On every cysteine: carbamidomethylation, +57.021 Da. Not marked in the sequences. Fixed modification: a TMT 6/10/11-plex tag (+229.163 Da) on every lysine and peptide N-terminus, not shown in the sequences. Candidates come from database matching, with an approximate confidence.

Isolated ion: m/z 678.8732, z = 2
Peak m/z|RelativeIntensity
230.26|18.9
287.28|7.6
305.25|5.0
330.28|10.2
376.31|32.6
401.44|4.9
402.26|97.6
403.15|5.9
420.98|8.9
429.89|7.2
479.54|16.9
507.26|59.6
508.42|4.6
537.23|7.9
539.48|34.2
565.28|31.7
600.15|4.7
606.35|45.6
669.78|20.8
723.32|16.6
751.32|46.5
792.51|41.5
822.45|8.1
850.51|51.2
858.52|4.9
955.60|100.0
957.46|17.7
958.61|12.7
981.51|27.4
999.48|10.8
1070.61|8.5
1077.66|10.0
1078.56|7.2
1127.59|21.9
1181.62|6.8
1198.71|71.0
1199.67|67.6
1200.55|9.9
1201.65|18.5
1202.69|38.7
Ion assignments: 376.31: y1, 507.26: y2, 606.35: y3, 792.51: y4, 955.60: y5, 1070.61: y6, 287.28: b1, 402.26: b2, 565.28: b3, 751.32: b4, 850.51: b5, 981.51: b6, 537.23: a3, 723.32: a4, 822.45: a5, 669.78: prec-H2O++, 403.15: b2 iso1, 508.42: y2 iso1
Call: GDYWVMK
How sure: near certain, 99%
Mods: only the fixed ones
Formula: C58[13C]8H99N11[15N]2O15S
Error: +0.4 ppm
Explained intensity: 60%
Bonds covered: 6 of 6
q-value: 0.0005
From protein: Membrane protein (PAPYR_5999, A0ABQ8ULF5)
Residues whose order the peaks leave open: none

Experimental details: Source organism: Paratrimastix pyriformis. Recorded for this sample: material: cells; tmt channels: differential centrifugation subcellular fractions (LOPIT). Protease: trypsin. Acquisition: CID on Orbitrap Fusion. Expect fragment mass errors of up to 0.5 m/z.